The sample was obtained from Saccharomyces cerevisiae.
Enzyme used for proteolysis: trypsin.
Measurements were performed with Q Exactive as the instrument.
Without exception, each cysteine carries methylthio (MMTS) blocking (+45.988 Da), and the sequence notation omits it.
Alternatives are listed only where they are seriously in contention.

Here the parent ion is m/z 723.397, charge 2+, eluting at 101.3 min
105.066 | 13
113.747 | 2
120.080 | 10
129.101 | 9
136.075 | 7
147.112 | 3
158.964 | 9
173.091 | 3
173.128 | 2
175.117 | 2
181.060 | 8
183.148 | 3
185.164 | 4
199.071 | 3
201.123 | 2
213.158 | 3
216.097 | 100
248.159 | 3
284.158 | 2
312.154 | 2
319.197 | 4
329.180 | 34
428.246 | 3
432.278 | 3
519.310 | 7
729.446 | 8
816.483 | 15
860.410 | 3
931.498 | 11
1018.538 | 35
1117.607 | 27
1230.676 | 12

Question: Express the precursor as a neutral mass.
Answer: Neutral mass = 2 × (m/z − 1.00728) = 1444.779 Da.

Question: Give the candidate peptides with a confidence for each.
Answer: SQIVSDSPLSIATK
Est. probability: 0.99

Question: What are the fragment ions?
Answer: 129.10: y1-H2O, 147.11: y1, 173.09: internal-AT, 173.13: internal-LS-CO, 185.16: internal-IV-CO, 199.07: b2-NH3, 201.12: internal-LS, 213.16: internal-IV, 216.10: b2, 248.16: y2, 312.15: b3-NH3, 319.20: y3, 329.18: b3, 428.25: b4, 432.28: y4, 519.31: y5, 729.45: y7, 816.48: y8, 931.50: y9, 1018.54: y10, 1117.61: y11, 1230.68: y12

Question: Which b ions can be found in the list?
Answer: b2, b3 and b4.

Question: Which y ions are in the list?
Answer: y1, y2, y3, y4, y5, y7, y8, y9, y10, y11 and y12.